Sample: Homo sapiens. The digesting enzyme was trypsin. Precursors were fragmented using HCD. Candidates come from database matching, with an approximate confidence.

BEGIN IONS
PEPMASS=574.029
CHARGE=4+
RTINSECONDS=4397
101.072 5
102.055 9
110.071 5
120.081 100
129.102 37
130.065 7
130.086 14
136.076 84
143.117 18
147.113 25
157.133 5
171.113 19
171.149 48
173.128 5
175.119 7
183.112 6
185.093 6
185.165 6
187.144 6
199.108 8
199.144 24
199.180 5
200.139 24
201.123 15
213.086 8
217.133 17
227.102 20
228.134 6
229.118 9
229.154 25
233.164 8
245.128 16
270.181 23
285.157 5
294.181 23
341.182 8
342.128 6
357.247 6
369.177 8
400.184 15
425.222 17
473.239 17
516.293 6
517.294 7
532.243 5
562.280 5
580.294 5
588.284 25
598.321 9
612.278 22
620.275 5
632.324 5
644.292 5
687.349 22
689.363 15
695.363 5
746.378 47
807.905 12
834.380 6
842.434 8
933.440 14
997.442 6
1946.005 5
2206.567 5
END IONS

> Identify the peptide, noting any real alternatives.
VVAVNDPFIDPEYM[+15.9949]VYMFK
Chance of being right: 99%

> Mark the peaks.
102.055 -> Imm-E, 120.081 -> Imm-F, 129.102 -> y1-H2O, 130.086 -> y1-NH3, 136.076 -> Imm-Y, 143.117 -> internal VA-CO, 147.113 -> y1, 171.113 -> internal VA, 171.149 -> a2, 185.093 -> internal DP-CO, 199.108 -> internal PE-CO, 199.144 -> b2, 201.123 -> internal ID-CO, 213.086 -> internal DP, 217.133 -> internal PF-CO, 227.102 -> internal PE, 229.118 -> internal ID, 245.128 -> internal PF, 270.181 -> b3, 285.157 -> internal AVN, 294.181 -> y2, 342.128 -> internal DPE, 400.184 -> internal AVND, 425.222 -> y3, 473.239 -> internal DPFI, 588.284 -> y4, 598.321 -> b6, 612.278 -> y9++, 687.349 -> y5, 695.363 -> b7, 834.380 -> y6, 842.434 -> b8, 997.442 -> y7